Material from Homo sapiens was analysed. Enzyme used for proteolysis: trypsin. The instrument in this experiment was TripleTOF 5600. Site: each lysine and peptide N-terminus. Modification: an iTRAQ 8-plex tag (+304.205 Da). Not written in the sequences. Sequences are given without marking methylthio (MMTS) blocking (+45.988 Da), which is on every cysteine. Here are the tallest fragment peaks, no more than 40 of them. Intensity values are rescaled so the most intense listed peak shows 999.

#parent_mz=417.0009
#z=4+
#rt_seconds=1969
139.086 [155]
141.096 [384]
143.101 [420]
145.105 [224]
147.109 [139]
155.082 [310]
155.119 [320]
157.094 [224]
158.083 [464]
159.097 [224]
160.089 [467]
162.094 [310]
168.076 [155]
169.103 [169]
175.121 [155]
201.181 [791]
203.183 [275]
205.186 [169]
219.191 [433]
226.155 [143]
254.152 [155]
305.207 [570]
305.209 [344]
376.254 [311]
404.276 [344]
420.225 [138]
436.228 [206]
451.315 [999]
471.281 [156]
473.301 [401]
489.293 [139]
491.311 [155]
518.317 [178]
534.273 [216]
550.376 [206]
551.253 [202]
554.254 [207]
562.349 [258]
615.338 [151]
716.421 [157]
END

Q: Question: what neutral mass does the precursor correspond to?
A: First m/z − 1.00728, then × 4: 1663.974 Da.

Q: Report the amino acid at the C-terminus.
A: Lysine (K)

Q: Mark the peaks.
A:
451.315 → y1
550.376 → y2
404.276 → b1
491.311 → b2
562.349 → b3
716.421 → b5
473.301 → b2-H2O
554.254 → int PGVQGD
305.209 → cleaved tag

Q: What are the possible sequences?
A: VSAPGVQGDVK
Reliability: firm

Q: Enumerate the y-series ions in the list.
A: y1 and y2.

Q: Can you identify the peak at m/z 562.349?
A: The ion at m/z 562.349 is b3, corresponding to the first 3 residues (VSA), charge 1+.

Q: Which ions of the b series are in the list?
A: b1, b2, b3 and b5.

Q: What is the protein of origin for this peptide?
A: Neuroblast differentiation-associated protein AHNAK (AHNAK, Q09666), residues 520 to 530.